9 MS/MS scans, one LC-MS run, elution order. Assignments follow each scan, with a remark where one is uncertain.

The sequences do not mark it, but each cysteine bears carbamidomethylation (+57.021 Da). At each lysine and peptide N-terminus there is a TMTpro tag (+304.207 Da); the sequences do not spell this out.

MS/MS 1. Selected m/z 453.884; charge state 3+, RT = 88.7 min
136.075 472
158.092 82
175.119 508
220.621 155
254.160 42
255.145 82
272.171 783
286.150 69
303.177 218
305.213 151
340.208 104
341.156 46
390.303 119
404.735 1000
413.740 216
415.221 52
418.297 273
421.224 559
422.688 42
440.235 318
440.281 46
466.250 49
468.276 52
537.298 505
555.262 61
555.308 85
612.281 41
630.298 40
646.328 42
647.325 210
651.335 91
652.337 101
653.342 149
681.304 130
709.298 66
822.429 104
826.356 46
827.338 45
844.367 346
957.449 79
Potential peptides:
1) LYS[+79.9663]GDHQR [0.99]
Annotated peaks: 136.075 is Y immonium, 158.092 is y1-NH3, 175.119 is y1, 220.621 is y3²⁺, 286.150 is y2-NH3, 303.177 is y2, 305.213 is tag ion, 341.156 is y6-H3PO4²⁺, 390.303 is a1, 418.297 is b1, 421.224 is p-H3PO4³⁺, 422.688 is y7-H3PO4²⁺, 440.235 is y3, 555.262 is y4, 612.281 is y5, 681.304 is y6-H3PO4, 822.429 is b5-H3PO4, 844.367 is y7-H3PO4

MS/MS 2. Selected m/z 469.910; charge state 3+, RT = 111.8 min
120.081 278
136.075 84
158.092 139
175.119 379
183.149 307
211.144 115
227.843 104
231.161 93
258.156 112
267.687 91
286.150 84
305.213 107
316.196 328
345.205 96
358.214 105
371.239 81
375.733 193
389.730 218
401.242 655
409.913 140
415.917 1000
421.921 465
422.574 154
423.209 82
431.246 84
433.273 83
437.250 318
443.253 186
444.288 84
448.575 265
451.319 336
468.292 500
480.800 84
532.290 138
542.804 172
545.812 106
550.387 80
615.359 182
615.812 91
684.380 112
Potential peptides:
1) RTS[+79.9663]FPLM[+15.9949]R [0.80]
2) RT[+79.9663]SFPLM[+15.9949]R [0.20]
The fragments leave the site open.
Annotated peaks (top candidate): 120.081 is F immonium, 158.092 is y1-NH3, 175.119 is y1, 231.161 is b1²⁺, 258.156 is y2-CH4SO, 305.213 is tag ion, 316.196 is b3-H3PO4²⁺, 358.214 is internal-FPL, 371.239 is y3-CH4SO, 389.730 is b4-H3PO4²⁺, 437.250 is p-H3PO4³⁺, 448.575 is p-CH4SO³⁺, 468.292 is y4-CH4SO, 532.290 is y4, 615.359 is y5-CH4SO

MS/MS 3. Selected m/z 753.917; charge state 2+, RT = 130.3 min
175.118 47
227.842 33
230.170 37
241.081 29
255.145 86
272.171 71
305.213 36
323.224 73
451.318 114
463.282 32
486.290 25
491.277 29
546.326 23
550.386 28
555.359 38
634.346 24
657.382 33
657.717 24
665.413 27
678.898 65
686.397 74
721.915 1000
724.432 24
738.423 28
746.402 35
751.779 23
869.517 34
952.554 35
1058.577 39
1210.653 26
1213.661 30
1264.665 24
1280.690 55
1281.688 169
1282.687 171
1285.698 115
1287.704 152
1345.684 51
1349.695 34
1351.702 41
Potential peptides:
1) GEM[+15.9949]NVTLGIPR [0.90]
Annotated peaks: 175.118 is y1, 255.145 is y2-NH3, 272.171 is y2, 305.213 is tag ion, 463.282 is a2, 491.277 is b2, 555.359 is y5, 721.915 is p-CH4SO²⁺, 869.517 is y8, 952.554 is y9-CH4SO, 1058.577 is b8-CH4SO

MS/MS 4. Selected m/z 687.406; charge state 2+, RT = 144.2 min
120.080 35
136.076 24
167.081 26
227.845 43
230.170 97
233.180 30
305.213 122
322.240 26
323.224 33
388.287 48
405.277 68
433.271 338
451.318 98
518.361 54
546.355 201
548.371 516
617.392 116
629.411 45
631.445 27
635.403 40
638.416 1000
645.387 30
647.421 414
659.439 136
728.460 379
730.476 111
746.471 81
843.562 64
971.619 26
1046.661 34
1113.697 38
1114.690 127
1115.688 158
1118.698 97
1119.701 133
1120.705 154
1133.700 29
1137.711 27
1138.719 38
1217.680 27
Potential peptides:
1) AGLIS[+79.9663]PK [0.55]
2) AGLIPS[+79.9663]K [0.20]
These differ by one swap of neighbours.
Annotated peaks (top candidate): 305.213 is tag ion, 405.277 is a2, 433.271 is b2, 451.318 is y1, 518.361 is a3, 546.355 is b3, 548.371 is y2, 617.392 is y3-H3PO4, 631.445 is a4, 638.416 is p-H3PO4²⁺, 659.439 is b4, 728.460 is b5-H3PO4, 730.476 is y4-H3PO4, 843.562 is y5-H3PO4

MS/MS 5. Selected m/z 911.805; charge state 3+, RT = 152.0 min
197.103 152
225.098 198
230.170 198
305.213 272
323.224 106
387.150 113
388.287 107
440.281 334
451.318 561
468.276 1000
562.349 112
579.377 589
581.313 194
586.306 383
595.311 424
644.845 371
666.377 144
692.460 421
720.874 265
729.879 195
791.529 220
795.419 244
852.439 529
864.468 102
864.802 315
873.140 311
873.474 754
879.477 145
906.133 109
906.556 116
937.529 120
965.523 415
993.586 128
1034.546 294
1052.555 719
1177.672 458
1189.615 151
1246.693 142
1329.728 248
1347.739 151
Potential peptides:
1) YPTEGISHVTS[+79.9663]PSSDVIQK [0.98]
Annotated peaks: 197.103 is internal-SH-CO, 225.098 is internal-SH, 305.213 is tag ion, 387.150 is internal-PSSD, 440.281 is a1, 451.318 is y1, 468.276 is b1, 562.349 is y2-NH3, 579.377 is y2, 586.306 is b8-H2O²⁺, 595.311 is b8²⁺, 644.845 is b9²⁺, 666.377 is b3, 692.460 is y3, 729.879 is b11-H3PO4²⁺, 791.529 is y4, 795.419 is b4, 852.439 is b5, 906.133 is p-NH3³⁺, 906.556 is y5, 937.529 is a6, 965.523 is b6, 993.586 is y6, 1034.546 is b7-H2O, 1052.555 is b7, 1177.672 is y8, 1189.615 is b8, 1246.693 is y9-H3PO4, 1347.739 is y10-H3PO4

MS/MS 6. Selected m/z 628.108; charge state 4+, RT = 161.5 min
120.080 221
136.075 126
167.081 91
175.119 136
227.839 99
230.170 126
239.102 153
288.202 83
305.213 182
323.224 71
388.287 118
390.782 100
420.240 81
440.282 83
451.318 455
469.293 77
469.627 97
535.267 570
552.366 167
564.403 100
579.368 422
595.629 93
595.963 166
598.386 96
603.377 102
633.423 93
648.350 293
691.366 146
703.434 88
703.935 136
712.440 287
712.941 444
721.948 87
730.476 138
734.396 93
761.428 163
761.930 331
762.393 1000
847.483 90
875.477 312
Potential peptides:
1) DDINLLPSKS[+79.9663]SVTK [0.40]
2) DDINLLPSKSS[+79.9663]VTK [0.40]
3) DDINLLPS[+79.9663]KSSVTK [0.20]
The fragments leave the site open.
Annotated peaks (top candidate): 305.213 is tag ion, 420.240 is b1, 451.318 is y1, 535.267 is b2, 552.366 is y2, 633.423 is y3-H2O, 648.350 is b3, 712.440 is y8-H3PO4²⁺, 712.941 is y8-H3PO4²⁺+i, 730.476 is internal-LPSK, 734.396 is a4, 761.428 is y8²⁺, 762.393 is b4, 847.483 is a5, 875.477 is b5

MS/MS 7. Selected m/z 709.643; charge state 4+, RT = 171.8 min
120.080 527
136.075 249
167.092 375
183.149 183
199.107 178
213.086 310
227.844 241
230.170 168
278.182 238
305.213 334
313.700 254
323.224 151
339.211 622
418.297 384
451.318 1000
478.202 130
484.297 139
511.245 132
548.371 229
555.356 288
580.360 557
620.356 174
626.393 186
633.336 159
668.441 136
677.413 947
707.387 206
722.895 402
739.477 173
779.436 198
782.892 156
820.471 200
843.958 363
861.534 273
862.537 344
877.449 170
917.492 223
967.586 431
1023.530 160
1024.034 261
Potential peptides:
1) LHAIIDPNHEIEFPDIPEK [0.99]
Annotated peaks: 120.080 is F immonium, 213.086 is internal-DP, 278.182 is b2²⁺, 305.213 is tag ion, 313.700 is b3²⁺, 339.211 is y3²⁺, 418.297 is b1, 451.318 is y1, 478.202 is internal-PNHE, 484.297 is b6²⁺, 555.356 is b2, 580.360 is y2, 626.393 is b3, 677.413 is y3, 722.895 is b10²⁺, 739.477 is b4, 779.436 is b11²⁺, 843.958 is b12²⁺, 877.449 is y12-H2O²⁺, 917.492 is b13²⁺, 967.586 is b6, 1023.530 is b15²⁺, 1024.034 is b15²⁺+i

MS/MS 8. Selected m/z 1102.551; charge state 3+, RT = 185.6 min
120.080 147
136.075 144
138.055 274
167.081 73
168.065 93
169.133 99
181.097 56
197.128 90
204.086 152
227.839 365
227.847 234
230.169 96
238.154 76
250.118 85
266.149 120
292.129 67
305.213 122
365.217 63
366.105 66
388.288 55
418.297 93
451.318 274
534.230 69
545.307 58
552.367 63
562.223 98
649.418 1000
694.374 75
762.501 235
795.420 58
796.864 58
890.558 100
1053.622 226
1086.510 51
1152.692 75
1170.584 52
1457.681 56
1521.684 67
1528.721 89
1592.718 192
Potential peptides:
1) LM[+15.9949]ETSM[+15.9949]GFSSNAPTS[+79.9663]PVVYQLPTK [0.90]
2) LM[+15.9949]ETSM[+15.9949]GFSSNAPT[+79.9663]SPVVYQLPTK [0.10]
The fragments leave the site open.
Annotated peaks (top candidate): 120.080 is F immonium, 136.075 is Y immonium, 169.133 is internal-PV-CO, 197.128 is internal-PV, 292.129 is internal-YQ, 305.213 is tag ion, 366.105 is internal-PTS[+79.9663], 418.297 is b1, 451.318 is y1, 552.367 is y2, 562.223 is internal-PTS[+79.9663]PV, 649.418 is y3, 694.374 is b3, 762.501 is y4, 795.420 is b4, 890.558 is y5, 1053.622 is y6, 1086.510 is b7, 1152.692 is y7, 1457.681 is b11-CH4SO, 1521.684 is b11, 1528.721 is b12-CH4SO, 1592.718 is b12

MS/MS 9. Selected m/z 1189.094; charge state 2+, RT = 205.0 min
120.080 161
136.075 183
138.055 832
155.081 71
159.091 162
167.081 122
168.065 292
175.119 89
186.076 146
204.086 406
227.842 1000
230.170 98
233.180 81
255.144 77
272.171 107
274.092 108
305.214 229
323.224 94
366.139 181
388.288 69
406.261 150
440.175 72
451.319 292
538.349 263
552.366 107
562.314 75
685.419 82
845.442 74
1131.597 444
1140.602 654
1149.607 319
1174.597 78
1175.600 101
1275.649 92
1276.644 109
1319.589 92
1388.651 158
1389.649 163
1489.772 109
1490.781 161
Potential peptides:
1) TSS[+79.9663]LDTITGPYLTGQWPR [0.55]
2) TS[+79.9663]SLDTITGPYLTGQWPR [0.35]
The fragments leave the site open.
Annotated peaks (top candidate): 136.075 is Y immonium, 159.091 is W immonium, 175.119 is y1, 255.144 is y2-NH3, 272.171 is y2, 305.214 is tag ion, 406.261 is b1, 562.314 is b3-H3PO4, 1174.597 is y10, 1175.600 is y10+i, 1275.649 is y11, 1276.644 is y11+i, 1489.772 is y13, 1490.781 is y13+i

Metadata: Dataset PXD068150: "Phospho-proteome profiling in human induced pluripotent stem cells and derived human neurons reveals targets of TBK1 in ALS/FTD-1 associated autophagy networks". Organism(s): Homo sapiens. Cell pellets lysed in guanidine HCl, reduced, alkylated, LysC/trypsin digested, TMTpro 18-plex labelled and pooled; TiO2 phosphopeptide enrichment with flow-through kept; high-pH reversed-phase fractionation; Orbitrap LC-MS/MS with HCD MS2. Conditions of this sample: method: TMTpro 18-plex, Orbitrap HCD MS2. The digestion used trypsin. MS/MS fragmentation: HCD.